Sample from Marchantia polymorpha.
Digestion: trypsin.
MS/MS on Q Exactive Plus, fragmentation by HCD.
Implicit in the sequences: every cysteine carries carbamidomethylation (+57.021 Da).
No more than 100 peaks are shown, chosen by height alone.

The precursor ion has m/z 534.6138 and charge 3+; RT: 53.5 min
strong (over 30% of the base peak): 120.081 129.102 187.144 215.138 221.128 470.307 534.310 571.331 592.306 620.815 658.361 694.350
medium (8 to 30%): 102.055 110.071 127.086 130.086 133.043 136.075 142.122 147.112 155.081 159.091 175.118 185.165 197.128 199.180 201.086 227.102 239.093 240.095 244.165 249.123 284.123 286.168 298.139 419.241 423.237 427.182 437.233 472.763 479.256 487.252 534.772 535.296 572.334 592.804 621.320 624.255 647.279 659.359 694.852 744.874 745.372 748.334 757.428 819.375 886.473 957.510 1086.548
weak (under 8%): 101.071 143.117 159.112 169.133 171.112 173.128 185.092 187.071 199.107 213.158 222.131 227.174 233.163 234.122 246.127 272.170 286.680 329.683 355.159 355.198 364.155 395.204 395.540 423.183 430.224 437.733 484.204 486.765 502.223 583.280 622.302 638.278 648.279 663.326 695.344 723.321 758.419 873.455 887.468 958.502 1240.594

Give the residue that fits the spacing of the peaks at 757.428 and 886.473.
A residue mass of 129.043, that of glutamate (E), matches the observed gap of 129.045.

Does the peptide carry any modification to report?
No, none.

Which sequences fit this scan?
#1 ITFGPEAEVSPGNRK (confidence 0.99)

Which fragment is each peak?
102.055  imm E
120.081  imm F
127.086  int(GP-CO)
129.102  y1-H2O
130.086  y1-NH3
147.112  y1
155.081  int(GP)
185.092  int(SP)
187.144  a2
197.128  b2-H2O
199.107  int(PE-CO)
201.086  int(EA)
215.138  b2
221.128  int(TF-CO)
222.131  int(TF-CO) isotope
227.102  int(PE)
249.123  int(TF)
284.123  int(GPE)
286.168  y5++
298.139  int(PEA)
329.683  y6++
355.159  int(GPEA)
427.182  int(PEAE)
479.256  y9++
571.331  y5
572.334  y5 isotope
592.306  y11++
592.804  y11++ isotope
620.815  y12++
621.320  y12++ isotope
658.361  y6
659.359  y6 isotope
694.350  y13++
694.852  y13++ isotope
744.874  y14++
745.372  y14++ isotope
757.428  y7
886.473  y8
957.510  y9
1086.548  y10